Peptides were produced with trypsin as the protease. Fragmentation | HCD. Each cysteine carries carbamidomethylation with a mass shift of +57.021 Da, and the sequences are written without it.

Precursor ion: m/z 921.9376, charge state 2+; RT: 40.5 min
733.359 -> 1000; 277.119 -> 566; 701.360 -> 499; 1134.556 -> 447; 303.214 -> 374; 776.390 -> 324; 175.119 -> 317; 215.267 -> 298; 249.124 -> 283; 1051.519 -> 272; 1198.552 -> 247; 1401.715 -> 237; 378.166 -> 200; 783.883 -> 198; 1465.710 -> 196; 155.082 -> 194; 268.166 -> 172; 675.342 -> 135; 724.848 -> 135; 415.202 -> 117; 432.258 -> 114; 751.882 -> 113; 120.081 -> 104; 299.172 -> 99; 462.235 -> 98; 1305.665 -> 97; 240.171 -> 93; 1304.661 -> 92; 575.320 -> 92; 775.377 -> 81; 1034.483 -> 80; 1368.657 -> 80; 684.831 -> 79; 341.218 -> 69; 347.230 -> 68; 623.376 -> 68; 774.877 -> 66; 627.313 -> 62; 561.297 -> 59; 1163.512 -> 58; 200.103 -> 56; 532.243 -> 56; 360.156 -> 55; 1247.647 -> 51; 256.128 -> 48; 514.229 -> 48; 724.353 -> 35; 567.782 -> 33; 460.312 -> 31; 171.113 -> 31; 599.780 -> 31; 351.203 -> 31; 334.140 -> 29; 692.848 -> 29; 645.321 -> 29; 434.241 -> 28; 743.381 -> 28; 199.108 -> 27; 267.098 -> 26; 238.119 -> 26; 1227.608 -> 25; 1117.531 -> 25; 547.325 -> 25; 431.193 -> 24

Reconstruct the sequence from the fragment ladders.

The neutral mass calculated from the precursor m/z 921.9376 and charge 2+ is 1841.861 Da.

For the y series, read from the C-terminus and start from water plus a proton (19.018):
y1 175.119: +156.101 = R
y2 303.214: +128.095 = K
y3 432.258: +129.044 = E
y4 561.297: +129.039 = E
y5 675.342: +114.045 = N
y6 776.390: +101.048 = T
y8 1051.519: +275.129 = tentatively F + Q, or K + M(+15.99), order unknown
y9 1198.552: +147.033 = M(+15.99)
y11 1368.657: +170.105 = tentatively A + V, or G + L/I, order unknown
y12 1465.710: +97.053 = P
Subtract the last y ion from the whole peptide (MH+): 377.16 = a gap (residues unknown)

b series, read from the N-terminus, starting from a proton (1.007):
b2 277.119: +276.112 = tentatively E + F, order unknown
b3 378.166: +101.047 = T
b5 532.243: +154.077 = tentatively G + P, order unknown
b6 645.321: +113.078 = L/I

b 532.243 plus y 1368.657 differs from the neutral mass plus two protons by 57.02 = G

Partial sequence: (276.112 Da)TPGLM[+15.9949](275.129 Da)TNEEKR. Each L may be isoleucine.

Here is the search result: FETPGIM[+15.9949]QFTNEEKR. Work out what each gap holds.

The gap of 276.112 is FE, calculated 276.111.
The gap of 275.129 is QF, calculated 275.127.
The peptide's calculated mass is 1841.862 Da.

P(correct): 0.99
Interpreted peaks:
* 120.081 = immonium F
* 155.082 = int PG
* 171.113 = int GI
* 175.119 = y1
* 199.108 = int TP
* 238.119 = int TPG-H2O
* 249.124 = a2
* 256.128 = int TPG
* 268.166 = int PGI
* 277.119 = b2
* 303.214 = y2
* 360.156 = b3-H2O
* 378.166 = b3
* 415.202 = int PGIM[+15.9949]
* 432.258 = y3
* 462.235 = y7 2+
* 514.229 = b5-H2O
* 532.243 = b5
* 561.297 = y4
* 567.782 = y9-CH4SO 2+
* 599.780 = y9 2+
* 627.313 = b6-H2O
* 645.321 = b6
* 675.342 = y5
* 684.831 = y11 2+
* 701.360 = y12-CH4SO 2+
* 724.353 = y12-H2O 2+
* 724.848 = y12-NH3 2+
* 733.359 = y12 2+
* 751.882 = y13-CH4SO 2+
* 774.877 = y13-H2O 2+
* 775.377 = y13-NH3 2+
* 776.390 = y6
* 783.883 = y13 2+
* 1034.483 = y8-NH3
* 1051.519 = y8
* 1134.556 = y9-CH4SO
* 1198.552 = y9
* 1247.647 = y10-CH4SO
* 1304.661 = y11-CH4SO
* 1305.665 = y11-CH4SO 13C
* 1368.657 = y11
* 1401.715 = y12-CH4SO
* 1465.710 = y12